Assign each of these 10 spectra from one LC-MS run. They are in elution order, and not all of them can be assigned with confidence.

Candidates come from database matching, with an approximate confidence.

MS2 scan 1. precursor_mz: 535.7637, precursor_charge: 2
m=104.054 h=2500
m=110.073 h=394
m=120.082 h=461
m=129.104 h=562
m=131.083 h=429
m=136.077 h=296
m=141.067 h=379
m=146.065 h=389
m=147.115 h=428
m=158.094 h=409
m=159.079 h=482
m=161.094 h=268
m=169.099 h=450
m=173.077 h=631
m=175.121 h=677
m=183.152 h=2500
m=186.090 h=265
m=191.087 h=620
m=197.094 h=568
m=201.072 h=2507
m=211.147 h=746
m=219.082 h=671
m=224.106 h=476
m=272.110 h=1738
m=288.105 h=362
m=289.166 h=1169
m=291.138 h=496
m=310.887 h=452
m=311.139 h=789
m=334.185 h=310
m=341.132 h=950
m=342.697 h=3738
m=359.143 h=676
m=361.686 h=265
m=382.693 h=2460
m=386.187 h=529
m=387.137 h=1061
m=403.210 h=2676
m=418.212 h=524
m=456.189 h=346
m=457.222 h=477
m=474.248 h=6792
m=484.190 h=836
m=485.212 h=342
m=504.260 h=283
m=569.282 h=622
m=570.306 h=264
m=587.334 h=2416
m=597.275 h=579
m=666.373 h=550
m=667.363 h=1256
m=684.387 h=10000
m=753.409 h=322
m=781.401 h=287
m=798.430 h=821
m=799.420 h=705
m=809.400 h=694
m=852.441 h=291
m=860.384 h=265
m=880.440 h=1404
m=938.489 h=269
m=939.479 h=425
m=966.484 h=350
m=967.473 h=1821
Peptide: MSAN[Ammonia-loss]PIANGGR
Match confidence: leaning
Alternative assignments: none
Matched peaks:
y1	175.121
y3	289.166
y4	403.210
y5	474.248
y6	587.334
y7	684.387
y7++	342.697
y8	781.401
y9	852.441
y10	939.479
b2	219.082
b4	387.137
b5	484.190
b6	597.275
y1-NH3	158.094
y4-NH3	386.187
y5-NH3	457.222
y6-NH3	570.306
y7-NH3	667.363
y7-NH3++	334.185
y8-NH3++	382.693
y9-NH3++	418.212
b2-H2O	201.072
b3-H2O	272.110
a2	191.087
a4	359.143
a6	569.282
internal SA-CO	131.083
internal SA-H2O	141.067
internal SA	159.079
internal PI-CO	183.152
internal AN	186.090
internal PI	211.147
imm(M)	104.054

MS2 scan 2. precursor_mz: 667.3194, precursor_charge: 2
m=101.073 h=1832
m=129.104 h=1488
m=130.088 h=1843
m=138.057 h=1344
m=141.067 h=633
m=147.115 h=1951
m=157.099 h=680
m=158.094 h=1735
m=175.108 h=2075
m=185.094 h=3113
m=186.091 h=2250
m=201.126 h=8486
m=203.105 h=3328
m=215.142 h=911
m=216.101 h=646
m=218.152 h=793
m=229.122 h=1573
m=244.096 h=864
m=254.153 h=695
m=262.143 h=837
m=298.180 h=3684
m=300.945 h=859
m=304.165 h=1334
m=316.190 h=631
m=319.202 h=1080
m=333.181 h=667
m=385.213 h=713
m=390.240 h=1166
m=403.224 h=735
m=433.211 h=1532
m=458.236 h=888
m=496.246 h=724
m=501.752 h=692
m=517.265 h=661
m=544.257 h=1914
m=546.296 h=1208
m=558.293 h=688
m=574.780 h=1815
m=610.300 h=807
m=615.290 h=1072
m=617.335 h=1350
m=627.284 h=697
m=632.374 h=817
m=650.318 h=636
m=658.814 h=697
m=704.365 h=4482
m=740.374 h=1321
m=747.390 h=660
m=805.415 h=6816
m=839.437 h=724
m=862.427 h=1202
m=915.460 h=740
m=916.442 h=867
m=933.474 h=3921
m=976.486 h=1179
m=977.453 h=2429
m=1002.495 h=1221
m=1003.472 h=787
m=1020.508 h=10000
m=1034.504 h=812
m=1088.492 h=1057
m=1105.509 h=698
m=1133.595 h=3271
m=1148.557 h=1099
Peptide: NAN[Deamidated]GHVIMYADK
Match confidence: fairly confident
Alternative assignments: none
Bonds covered: 10 of 11
Matched peaks:
y1	147.115
y2	262.143
y3	333.181
y4	496.246
y5	627.284
y6	740.374
y7	839.437
y9++	517.265
y10	1148.557
y10++	574.780
y11++	610.300
b2	186.091
y1-H2O	129.104
y1-NH3	130.088
a2	158.094
p-NH3++	658.814

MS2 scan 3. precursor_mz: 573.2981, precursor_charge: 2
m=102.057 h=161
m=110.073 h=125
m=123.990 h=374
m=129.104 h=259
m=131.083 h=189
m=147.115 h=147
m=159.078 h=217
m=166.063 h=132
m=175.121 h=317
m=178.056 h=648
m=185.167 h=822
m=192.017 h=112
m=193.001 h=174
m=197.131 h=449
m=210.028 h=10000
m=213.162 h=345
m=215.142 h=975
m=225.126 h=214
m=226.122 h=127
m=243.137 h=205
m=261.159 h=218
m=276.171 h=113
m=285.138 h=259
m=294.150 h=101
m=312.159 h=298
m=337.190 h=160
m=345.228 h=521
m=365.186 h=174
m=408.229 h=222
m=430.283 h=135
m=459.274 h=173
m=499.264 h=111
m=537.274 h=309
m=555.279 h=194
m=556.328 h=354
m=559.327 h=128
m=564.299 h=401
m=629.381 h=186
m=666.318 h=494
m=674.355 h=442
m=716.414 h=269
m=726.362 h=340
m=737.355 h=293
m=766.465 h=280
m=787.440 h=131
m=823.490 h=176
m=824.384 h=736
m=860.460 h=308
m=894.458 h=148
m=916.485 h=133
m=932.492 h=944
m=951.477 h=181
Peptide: QTELN[Deamidated]EALAR
Match confidence: fairly confident
Alternative assignments: none
Bonds covered: 6 of 9; Species: Leuconostoc gasicomitatum
Matched peaks:
y1	175.121
y4	430.283
y5	559.327
y6	674.355
y7	787.440
y8	916.485
p-H2O++	564.299
imm(E)	102.057

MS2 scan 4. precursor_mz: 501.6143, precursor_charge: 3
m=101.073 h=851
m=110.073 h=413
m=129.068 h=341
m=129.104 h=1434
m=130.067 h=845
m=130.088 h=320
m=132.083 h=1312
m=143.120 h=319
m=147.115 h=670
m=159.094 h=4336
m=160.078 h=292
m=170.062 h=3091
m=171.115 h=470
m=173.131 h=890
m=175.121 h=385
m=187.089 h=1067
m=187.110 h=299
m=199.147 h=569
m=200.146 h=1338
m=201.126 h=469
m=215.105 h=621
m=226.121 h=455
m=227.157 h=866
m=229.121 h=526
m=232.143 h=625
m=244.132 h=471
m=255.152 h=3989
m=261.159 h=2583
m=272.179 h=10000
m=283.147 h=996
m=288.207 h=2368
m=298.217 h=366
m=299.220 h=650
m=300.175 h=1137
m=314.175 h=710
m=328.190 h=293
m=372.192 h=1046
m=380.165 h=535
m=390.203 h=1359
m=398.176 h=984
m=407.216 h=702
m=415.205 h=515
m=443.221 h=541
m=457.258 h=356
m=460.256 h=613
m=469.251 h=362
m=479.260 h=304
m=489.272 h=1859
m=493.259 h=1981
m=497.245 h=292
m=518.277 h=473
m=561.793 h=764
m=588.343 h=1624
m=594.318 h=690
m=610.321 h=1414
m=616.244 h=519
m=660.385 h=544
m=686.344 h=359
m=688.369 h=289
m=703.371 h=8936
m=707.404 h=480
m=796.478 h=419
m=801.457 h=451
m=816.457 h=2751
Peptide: IGIPSNN[Deamidated]VLHANPR
Match confidence: tentative
Alternative assignments: IGIPSN[Deamidated]NVLHANPR - tentative
The fragments leave the site open.
Matched peaks (top candidate):
y1	175.121
y4	457.258
y5	594.318
y6	707.404
y9++	518.277
y10++	561.793
y11++	610.321
y11+++	407.216
b2	171.115
a2	143.120
imm(H)	110.073

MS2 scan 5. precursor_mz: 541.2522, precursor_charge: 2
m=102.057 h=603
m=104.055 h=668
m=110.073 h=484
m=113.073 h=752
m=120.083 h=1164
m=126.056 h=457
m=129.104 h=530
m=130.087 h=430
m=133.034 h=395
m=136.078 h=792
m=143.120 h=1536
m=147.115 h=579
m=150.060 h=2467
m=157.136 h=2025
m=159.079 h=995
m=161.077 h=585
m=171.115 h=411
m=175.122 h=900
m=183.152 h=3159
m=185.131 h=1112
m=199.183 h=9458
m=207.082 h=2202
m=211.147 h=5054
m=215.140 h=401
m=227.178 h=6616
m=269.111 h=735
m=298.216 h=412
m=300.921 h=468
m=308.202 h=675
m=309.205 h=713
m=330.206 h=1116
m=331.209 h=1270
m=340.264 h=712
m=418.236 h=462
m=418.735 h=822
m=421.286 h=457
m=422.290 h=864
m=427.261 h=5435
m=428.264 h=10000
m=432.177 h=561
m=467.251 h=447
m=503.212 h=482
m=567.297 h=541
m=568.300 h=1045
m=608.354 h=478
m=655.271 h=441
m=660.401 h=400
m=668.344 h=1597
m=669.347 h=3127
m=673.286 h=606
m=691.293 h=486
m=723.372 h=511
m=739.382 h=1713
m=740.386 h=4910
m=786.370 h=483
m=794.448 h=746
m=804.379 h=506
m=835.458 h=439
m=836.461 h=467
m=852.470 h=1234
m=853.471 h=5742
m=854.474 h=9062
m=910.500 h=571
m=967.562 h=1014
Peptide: MHYASTLAGM
Match confidence: fairly confident
Alternative assignments: none
Bonds covered: 7 of 9; Species: Leuconostoc gelidum
Matched peaks:
y1	150.060
y2	207.082
b2	269.111
b3	432.177
b4	503.212
b6	691.293
b7	804.379
b6-H2O	673.286
b7-H2O	786.370
imm(M)	104.055
imm(H)	110.073
imm(Y)	136.078

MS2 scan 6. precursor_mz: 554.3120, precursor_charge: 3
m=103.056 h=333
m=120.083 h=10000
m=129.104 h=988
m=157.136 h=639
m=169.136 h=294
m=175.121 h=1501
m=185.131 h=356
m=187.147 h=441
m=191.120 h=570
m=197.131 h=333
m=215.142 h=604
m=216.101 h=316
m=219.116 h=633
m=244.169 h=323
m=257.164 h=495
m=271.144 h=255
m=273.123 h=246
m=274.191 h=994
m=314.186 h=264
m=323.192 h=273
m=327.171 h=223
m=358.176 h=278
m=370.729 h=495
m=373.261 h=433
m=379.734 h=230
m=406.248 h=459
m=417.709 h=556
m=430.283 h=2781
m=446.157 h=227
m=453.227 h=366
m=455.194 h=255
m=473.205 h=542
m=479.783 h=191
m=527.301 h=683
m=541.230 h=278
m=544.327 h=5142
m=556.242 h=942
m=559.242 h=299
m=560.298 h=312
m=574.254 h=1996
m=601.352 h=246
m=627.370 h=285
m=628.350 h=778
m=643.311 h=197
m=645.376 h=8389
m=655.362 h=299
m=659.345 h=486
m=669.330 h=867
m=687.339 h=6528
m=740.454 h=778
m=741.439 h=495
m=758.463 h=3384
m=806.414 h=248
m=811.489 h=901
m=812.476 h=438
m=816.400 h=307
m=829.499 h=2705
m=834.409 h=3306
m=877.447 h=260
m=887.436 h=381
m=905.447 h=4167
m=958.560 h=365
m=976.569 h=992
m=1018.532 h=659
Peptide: no peptide assigned

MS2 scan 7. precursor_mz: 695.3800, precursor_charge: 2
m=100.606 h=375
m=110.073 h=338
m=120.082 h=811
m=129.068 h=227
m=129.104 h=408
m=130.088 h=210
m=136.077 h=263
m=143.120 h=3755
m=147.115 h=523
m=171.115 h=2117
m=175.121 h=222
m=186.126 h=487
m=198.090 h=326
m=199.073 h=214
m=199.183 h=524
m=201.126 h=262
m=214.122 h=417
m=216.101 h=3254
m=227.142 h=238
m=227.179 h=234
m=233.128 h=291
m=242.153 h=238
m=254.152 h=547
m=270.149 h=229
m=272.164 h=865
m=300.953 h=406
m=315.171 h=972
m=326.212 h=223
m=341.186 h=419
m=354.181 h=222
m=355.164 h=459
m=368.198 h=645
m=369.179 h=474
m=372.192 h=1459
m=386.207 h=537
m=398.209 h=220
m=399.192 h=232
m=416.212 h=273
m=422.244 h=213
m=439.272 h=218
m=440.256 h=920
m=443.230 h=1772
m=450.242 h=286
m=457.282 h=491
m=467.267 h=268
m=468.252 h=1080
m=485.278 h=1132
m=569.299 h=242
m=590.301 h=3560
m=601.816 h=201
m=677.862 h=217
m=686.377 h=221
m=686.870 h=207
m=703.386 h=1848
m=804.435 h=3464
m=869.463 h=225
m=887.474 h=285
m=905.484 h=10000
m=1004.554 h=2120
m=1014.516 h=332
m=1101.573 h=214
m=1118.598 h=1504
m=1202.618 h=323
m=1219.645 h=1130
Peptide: GITNVTTIFAD[Dehydrated]GAK
Match confidence: fairly confident
Alternative assignments: none
Bonds covered: 10 of 13
Matched peaks:
y1	147.115
y4	372.192
y5	443.230
y6	590.301
y7	703.386
y8	804.435
y9	905.484
y10	1004.554
y11	1118.598
y12	1219.645
b2	171.115
b3	272.164
b4	386.207
b5	485.278
y1-H2O	129.104
y1-NH3	130.088
y2-NH3	201.126
y4-H2O	354.181
y4-NH3	355.164
y9-H2O	887.474
y11-NH3	1101.573
y12-NH3	1202.618
y12-NH3++	601.816
b3-H2O	254.152
b4-H2O	368.198
b4-NH3	369.179
b5-H2O	467.267
b5-NH3	468.252
b6-NH3	569.299
a2	143.120
a5	457.282
p-H2O++	686.377
p-NH3++	686.870
internal GA	129.068
internal NV-CO	186.126
internal TN-H2O	198.090
internal NV	214.122
internal TN	216.101
internal TNV	315.171
imm(F)	120.082

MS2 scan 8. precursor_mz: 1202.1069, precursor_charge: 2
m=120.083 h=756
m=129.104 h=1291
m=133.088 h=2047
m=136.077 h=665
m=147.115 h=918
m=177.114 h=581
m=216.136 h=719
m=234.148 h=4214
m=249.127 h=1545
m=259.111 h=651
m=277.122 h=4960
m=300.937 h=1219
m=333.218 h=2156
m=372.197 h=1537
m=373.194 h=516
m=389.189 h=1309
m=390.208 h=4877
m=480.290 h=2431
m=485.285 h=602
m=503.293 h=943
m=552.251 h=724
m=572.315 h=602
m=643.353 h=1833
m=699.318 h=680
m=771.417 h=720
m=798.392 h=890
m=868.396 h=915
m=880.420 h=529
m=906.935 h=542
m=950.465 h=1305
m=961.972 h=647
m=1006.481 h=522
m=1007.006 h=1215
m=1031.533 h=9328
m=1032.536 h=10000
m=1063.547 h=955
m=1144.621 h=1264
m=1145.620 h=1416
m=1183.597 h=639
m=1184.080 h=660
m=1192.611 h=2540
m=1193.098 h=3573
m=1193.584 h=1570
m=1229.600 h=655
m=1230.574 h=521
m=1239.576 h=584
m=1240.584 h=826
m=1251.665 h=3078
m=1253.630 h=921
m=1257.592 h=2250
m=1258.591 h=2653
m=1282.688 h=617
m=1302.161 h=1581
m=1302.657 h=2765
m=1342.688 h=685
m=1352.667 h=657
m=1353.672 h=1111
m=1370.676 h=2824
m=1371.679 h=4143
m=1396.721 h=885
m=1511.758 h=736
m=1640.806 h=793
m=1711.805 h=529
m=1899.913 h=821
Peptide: EFLLSTAEDN[Deamidated]HIPYQYFVSK at M+1
Match confidence: fairly confident
Alternative assignments: none
Bonds covered: 14 of 19
Matched peaks:
y1	147.115
y2	234.148
y3	333.218
y4	480.290
y5	643.353
y6	771.417
y8	1031.533
y9	1144.621
y14	1711.805
y15++	906.935
y16	1899.913
y17++	1007.006
y18++	1063.547
b2	277.122
b3	390.208
b4	503.293
b9	1006.481
b15++	880.420
y1-H2O	129.104
y2-H2O	216.136
b2-H2O	259.111
b3-H2O	372.197
b4-H2O	485.285
b5-H2O	572.315
a2	249.127
internal PYQ	389.189
internal PYQY	552.251
internal PYQYF	699.318
internal PYQYFV	798.392
imm(F)	120.083
imm(Y)	136.077
y8 isotope	1032.536
y9 isotope	1145.620

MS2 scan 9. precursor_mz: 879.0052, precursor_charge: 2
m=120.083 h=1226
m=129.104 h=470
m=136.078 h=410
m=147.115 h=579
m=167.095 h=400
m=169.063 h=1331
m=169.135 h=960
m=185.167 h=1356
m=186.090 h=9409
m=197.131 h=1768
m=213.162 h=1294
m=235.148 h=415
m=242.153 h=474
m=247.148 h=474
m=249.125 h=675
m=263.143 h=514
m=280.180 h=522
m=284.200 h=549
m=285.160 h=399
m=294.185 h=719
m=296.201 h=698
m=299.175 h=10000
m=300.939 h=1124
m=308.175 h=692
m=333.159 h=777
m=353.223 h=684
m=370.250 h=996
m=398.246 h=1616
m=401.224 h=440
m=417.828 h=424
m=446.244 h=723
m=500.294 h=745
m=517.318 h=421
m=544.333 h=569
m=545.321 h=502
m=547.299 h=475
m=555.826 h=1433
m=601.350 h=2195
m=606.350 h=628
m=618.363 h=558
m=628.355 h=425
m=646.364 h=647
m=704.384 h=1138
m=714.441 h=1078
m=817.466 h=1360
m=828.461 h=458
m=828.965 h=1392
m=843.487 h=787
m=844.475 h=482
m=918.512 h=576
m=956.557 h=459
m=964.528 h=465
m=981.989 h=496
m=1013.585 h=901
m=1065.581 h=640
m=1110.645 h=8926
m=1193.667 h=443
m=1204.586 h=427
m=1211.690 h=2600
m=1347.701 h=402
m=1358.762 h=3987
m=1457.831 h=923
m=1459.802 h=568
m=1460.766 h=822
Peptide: GQLVFTPGIEIGHIFK at M+1
Match confidence: confident
Alternative assignments: none
Bonds covered: 12 of 15; Species: Leuconostoc gasicomitatum
Matched peaks:
y1	147.115
y2	294.185
y4	544.333
y5	601.350
y6	714.441
y7	843.487
y9	1013.585
y10	1110.645
y10++	555.826
y11	1211.690
y11++	606.350
y12	1358.762
y13	1457.831
b2	186.090
b3	299.175
b4	398.246
b5	545.321
b6	646.364
y1-H2O	129.104
b2-NH3	169.063
b6-H2O	628.355
a4	370.250
a5	517.318
internal LV-CO	185.167
internal LV	213.162
internal QL	242.153
internal VF	247.148
internal FT	249.125
internal IGH	308.175
imm(F)	120.083

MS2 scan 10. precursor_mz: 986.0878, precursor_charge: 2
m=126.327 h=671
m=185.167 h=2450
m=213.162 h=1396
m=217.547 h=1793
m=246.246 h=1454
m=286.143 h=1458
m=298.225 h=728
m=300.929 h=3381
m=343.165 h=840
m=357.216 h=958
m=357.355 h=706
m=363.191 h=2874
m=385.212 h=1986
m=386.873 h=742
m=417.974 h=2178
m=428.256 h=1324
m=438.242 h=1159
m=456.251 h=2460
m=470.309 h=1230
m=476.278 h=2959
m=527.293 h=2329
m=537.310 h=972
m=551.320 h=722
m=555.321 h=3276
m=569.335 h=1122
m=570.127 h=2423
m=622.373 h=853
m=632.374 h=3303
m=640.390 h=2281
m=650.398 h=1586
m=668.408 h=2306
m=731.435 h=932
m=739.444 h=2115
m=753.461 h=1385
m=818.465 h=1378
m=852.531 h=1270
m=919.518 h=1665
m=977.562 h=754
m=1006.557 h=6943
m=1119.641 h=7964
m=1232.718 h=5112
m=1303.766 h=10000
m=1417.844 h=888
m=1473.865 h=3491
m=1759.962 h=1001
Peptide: VLN[Deamidated]GLGIAIISTSVGVITDK
Match confidence: confident
Alternative assignments: none
Bonds covered: 14 of 19
Matched peaks:
y3	363.191
y4	476.278
y6	632.374
y7	731.435
y8	818.465
y9	919.518
y10	1006.557
y11	1119.641
y12	1232.718
y13	1303.766
y15	1473.865
b2	213.162
b4	385.212
b6	555.321
b7	668.408
b8	739.444
b9	852.531
y11-H2O++	551.320
b6-H2O	537.310
b7-H2O	650.398
a2	185.167
a4	357.216
p-NH3++	977.562
internal LN[Deamidated]G	286.143
internal N[Deamidated]GLG	343.165

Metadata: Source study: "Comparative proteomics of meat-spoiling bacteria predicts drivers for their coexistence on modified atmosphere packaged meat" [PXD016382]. Recorded for this sample: material: bacterial cells; medium: meat simulation medium; time: exponential growth phase. The protease here was trypsin. Acquisition: HCD on Q Exactive HF-X.